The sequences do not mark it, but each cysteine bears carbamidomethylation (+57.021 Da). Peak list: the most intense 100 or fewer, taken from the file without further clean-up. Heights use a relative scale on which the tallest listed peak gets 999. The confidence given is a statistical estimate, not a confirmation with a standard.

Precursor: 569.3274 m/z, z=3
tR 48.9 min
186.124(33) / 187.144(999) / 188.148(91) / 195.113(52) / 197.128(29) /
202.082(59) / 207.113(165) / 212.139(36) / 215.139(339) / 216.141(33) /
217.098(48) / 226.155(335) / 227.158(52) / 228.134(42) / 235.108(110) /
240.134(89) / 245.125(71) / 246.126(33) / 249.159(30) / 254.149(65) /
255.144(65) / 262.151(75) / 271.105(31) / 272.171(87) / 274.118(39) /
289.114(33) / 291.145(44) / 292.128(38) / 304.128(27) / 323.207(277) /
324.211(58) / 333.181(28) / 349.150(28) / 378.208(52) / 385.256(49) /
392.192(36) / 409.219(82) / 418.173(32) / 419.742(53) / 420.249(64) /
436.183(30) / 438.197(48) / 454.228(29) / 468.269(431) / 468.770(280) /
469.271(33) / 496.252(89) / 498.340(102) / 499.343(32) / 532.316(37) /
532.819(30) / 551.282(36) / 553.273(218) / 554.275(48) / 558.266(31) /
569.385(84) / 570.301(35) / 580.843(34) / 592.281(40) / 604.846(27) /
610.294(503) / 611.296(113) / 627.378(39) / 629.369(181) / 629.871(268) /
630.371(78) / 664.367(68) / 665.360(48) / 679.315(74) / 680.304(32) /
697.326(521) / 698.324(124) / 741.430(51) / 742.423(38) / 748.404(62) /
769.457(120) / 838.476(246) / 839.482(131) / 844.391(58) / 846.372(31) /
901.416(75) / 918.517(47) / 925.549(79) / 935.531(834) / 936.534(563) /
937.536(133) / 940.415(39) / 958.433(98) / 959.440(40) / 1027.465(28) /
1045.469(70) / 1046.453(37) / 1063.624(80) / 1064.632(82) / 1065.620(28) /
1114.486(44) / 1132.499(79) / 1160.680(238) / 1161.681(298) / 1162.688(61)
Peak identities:
272.17 → y2
385.26 → y3
498.34 → y4
627.38 → y5
741.43 → y6
838.48 → y7
419.74 → y7++
935.53 → y8
468.27 → y8++
1063.62 → y9
532.32 → y9++
1160.68 → y10
580.84 → y10++
629.37 → y11++
215.14 → b2
255.14 → y2-NH3
197.13 → b2-H2O
187.14 → a2
195.11 → PP internal
207.11 → YA-CO internal
226.16 → PK internal
235.11 → YA internal
323.21 → PPK internal
438.20 → PPNE internal
454.23 → PNEL internal
551.28 → PPNEL internal
664.37 → PPNELL internal
188.15 → a2 M+1
216.14 → b2 M+1
227.16 → PK internal M+1
324.21 → PPK internal M+1
468.77 → y8++ M+1
469.27 → y8++ M+2
499.34 → y4 M+1
532.82 → y9++ M+1
629.87 → y11++ M+1
630.37 → y11++ M+2
839.48 → y7 M+1
936.53 → y8 M+1
937.54 → y8 M+2
1064.63 → y9 M+1
1161.68 → y10 M+1
1162.69 → y10 M+2
Proposed sequence: TLYAPPKPPNELLPR
Certainty: near certain, 99%
Not ruled out: none close
Modifications: none; Formula: C80H128N20O21; Theoretical neutral mass: 1704.9563 Da; Error: +2.4 ppm; Matched intensity: 64%; Backbone bonds with an ion: 11 of 14; Observed mass: 1704.960 Da; Stretches of unproven order: T1-L2, Y3-A4, P14-R15
Looks chimeric with: GSLGGGFSSGGFSGGSFSR/3 at m/z 569.93, with y2 262.15, y3 409.22, y4 496.25, y5 553.27, y6 610.29, y7 697.33, y8 844.39, y9 901.42, y10 958.43, y11 1045.47, y12 1132.50

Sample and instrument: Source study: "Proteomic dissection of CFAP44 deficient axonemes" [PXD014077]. Sample species: Leishmania mexicana MHOM/GT/2001/U1103. The sample: strain: MHOM/GT/2001/U1103 Cas9 T7; material: flagellar skeletons (axonemes) of promastigotes; genotype: parental (Cas9 T7); extract: detergent- and salt-insoluble flagellar skeleton fraction. Protease: trypsin. The instrument was Q Exactive, and the fragmentation method was HCD.